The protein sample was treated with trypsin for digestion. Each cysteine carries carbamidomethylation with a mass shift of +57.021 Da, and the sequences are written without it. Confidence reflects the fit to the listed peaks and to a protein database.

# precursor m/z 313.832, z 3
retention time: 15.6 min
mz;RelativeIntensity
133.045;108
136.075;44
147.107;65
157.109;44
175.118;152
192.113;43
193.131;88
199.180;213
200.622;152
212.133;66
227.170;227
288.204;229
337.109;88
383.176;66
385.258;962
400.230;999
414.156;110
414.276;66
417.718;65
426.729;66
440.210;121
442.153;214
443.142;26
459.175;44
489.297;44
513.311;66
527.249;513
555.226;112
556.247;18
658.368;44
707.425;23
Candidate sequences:
#1 SGHCIPLR | 99%
Mods: only the fixed ones | Molecular formula: C39H66N14O11S | Bonds covered: 6 of 7 | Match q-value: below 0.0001 | Measured neutral mass: 938.474 Da
Fragment ions: 175.118 y(1), 288.204 y(2), 385.258 y(3), 193.131 y(3)^2+, 658.368 y(5), 426.729 y(7)^2+, 442.153 b(4), 555.226 b(5), 157.109 y(1)-18, 414.156 a(4)